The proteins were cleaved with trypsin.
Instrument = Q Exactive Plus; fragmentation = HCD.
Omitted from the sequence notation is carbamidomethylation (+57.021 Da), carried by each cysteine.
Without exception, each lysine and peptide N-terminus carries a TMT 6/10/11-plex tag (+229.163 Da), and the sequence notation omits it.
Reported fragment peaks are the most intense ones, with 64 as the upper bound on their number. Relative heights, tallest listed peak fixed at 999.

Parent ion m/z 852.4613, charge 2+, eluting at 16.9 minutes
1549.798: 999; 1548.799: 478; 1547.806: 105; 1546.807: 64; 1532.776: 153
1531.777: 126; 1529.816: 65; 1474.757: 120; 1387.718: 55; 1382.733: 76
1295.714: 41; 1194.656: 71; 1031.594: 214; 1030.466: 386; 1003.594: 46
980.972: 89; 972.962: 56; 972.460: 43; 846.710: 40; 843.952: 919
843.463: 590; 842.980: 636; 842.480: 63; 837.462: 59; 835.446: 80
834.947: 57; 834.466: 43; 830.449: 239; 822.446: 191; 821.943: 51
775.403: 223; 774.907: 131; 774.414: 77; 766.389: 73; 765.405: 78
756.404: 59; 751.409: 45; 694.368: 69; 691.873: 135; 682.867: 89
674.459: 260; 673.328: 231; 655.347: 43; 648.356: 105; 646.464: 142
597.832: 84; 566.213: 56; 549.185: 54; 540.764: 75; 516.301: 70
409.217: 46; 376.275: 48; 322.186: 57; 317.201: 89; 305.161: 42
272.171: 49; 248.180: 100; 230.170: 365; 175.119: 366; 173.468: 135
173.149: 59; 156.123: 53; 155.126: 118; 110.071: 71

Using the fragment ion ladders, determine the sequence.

The precursor at m/z 852.4613, charge 2+, has a neutral mass of 1702.908 Da.

y series, read from the C-terminus, starting from water plus a proton (19.018):
y1 175.119: +156.101 = R
y2 322.186: +147.067 = F
y3 409.217: +87.031 = S
y5 673.328: +264.111 = a gap (could be T + Y, in either order)
y 1030.466: +357.138 = residues left unassigned
y 1387.718: +357.252 = K(+229.16)
The whole peptide (MH+) lies 316.20 above the last y ion, matching S with the terminal +229.16

Starting from a proton (1.007), the b series reads from the N-terminus:
b1 317.201: +316.194 = S with the terminal +229.16
b2 674.459: +357.258 = K(+229.16)
b 1031.594: +357.135 = residues left unassigned
b 1194.656: +163.062 = Y
b 1295.714: +101.058 = T
b 1382.733: +87.019 = S
b 1529.816: +147.083 = F
From the final b ion to the full peptide (MH+, water subtracted): 156.09 = R

Result: SK<357.135>YTSFR, incomplete where a mass is shown.

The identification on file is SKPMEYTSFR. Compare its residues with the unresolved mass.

Gap 357.135 -> PME (357.136)
Whole peptide: calculated 1702.912 Da, measured 1702.908.

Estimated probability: 99%
Explained peaks:
  175.119 y1
  322.186 y2
  409.217 y3
  673.328 y5
  1030.466 y8
  1387.718 y9
  694.368 y9++
  317.201 b1
  674.459 b2
  1031.594 b5
  516.301 b5++
  1194.656 b6
  597.832 b6++
  1295.714 b7
  648.356 b7++
  1382.733 b8
  691.873 b8++
  1529.816 b9
  765.405 b9++
  305.161 y2-NH3
  682.867 b8-H2O++
  756.404 b9-H2O++
  646.464 a2
  1003.594 a5
  843.463 precursor-H2O++
  843.952 precursor-NH3++
  230.170 whole tag